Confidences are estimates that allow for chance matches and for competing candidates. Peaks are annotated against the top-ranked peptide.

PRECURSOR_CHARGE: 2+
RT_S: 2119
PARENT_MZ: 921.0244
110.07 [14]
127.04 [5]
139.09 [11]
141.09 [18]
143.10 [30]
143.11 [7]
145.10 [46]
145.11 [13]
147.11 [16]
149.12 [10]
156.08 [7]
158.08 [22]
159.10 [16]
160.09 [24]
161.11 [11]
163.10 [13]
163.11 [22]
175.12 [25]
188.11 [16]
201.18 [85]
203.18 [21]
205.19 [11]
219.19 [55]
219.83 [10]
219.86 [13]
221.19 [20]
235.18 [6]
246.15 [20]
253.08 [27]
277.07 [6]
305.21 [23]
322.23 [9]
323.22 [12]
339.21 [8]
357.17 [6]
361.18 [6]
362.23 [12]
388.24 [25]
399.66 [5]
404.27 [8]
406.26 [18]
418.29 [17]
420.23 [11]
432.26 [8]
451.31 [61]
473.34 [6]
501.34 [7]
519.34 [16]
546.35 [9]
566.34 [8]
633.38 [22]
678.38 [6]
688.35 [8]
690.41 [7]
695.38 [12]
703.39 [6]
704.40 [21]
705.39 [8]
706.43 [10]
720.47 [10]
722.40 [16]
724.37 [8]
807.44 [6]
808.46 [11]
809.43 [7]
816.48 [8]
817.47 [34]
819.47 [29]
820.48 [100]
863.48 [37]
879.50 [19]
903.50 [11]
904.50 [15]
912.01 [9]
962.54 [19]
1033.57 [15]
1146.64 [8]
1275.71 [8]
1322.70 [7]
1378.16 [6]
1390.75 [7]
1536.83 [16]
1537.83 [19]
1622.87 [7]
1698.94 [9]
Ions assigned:
  451.31 y1+
  566.34 y2+
  695.38 y3+
  808.46 y4+
  879.50 y5+
  1322.70 y9+
  406.26 b1+
  519.34 b2+
  633.38 b3+
  863.48 b5+
  962.54 b6+
  1033.57 b7+
  1146.64 b8+
  1275.71 b9+
  1390.75 b10+
  501.34 b2-H2O+
  912.01 p-H2O++
  305.21 cleaved tag
Call: (+304.21)-TLNTEVAIEDK(+304.21)
Certainty: 99%
Modified residues: an iTRAQ 8-plex tag on the N-terminus and an iTRAQ 8-plex tag on K11
Molecular formula: C66[13C]14H137N19[15N]2O27
Precursor mass error: -3.3 ppm
Intensity explained: 22%
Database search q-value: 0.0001
Precursor neutral mass: 1840.034 Da

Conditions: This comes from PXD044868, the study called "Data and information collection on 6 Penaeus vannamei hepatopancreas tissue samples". In terms of species, the sample is from Penaeus vannamei. Sample conditions: material: hepatopancreas; treatment: white spot syndrome virus infection; time: 12 h post infection. Digestion was done with trypsin. The instrument used was Q Exactive HF.